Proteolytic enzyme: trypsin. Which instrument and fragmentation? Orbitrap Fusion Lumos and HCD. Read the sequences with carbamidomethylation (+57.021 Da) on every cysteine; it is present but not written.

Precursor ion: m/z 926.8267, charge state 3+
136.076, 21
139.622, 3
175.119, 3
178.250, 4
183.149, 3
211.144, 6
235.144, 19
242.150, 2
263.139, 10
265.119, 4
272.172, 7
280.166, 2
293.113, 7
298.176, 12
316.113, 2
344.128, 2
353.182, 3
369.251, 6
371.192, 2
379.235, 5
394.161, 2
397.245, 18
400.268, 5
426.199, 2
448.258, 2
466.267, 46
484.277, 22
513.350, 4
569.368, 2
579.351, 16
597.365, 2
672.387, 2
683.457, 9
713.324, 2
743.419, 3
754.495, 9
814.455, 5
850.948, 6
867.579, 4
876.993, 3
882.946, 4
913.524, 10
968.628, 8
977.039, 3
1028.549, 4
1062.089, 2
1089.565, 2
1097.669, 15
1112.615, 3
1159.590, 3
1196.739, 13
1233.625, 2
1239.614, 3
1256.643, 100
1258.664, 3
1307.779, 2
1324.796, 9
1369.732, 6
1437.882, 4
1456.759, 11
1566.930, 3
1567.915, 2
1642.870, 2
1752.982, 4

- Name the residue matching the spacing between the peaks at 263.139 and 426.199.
  With a residue mass of 163.063, tyrosine (Y) matches the gap of 163.060.

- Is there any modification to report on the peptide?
  No modification to report.

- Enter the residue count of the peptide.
  25 residues long.

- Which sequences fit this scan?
  YVYETGLAEGEELQVETLAGIIKPR
How sure: 99%
Not ruled out: n/a

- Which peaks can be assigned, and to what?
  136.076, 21 Y immonium
139.622, 3 unassigned
175.119, 3 y1
178.250, 4 unassigned
183.149, 3 unassigned
211.144, 6 unassigned
235.144, 19 a2
242.150, 2 internal GLA
263.139, 10 b2
265.119, 4 unassigned
272.172, 7 y2
280.166, 2 unassigned
293.113, 7 unassigned
298.176, 12 unassigned
316.113, 2 internal EGE
344.128, 2 unassigned
353.182, 3 internal ELQ-H2O
369.251, 6 unassigned
371.192, 2 internal ELQ
379.235, 5 unassigned
394.161, 2 internal YET
397.245, 18 unassigned
400.268, 5 y3
426.199, 2 b3
448.258, 2 unassigned
466.267, 46 unassigned
484.277, 22 unassigned
513.350, 4 y4
569.368, 2 unassigned
579.351, 16 unassigned
597.365, 2 unassigned
672.387, 2 unassigned
683.457, 9 y6
713.324, 2 unassigned
743.419, 3 unassigned
754.495, 9 y7
814.455, 5 unassigned
850.948, 6 unassigned
867.579, 4 y8
876.993, 3 y16++
882.946, 4 unassigned
913.524, 10 unassigned
968.628, 8 y9
977.039, 3 y18++
1028.549, 4 unassigned
1062.089, 2 y20++
1089.565, 2 unassigned
1097.669, 15 y10
1112.615, 3 y21++
1159.590, 3 unassigned
1196.739, 13 y11
1233.625, 2 unassigned
1239.614, 3 unassigned
1256.643, 100 unassigned
1258.664, 3 y23++
1307.779, 2 y12-NH3
1324.796, 9 y12
1369.732, 6 unassigned
1437.882, 4 y13
1456.759, 11 unassigned
1566.930, 3 y14
1567.915, 2 unassigned
1642.870, 2 unassigned
1752.982, 4 y16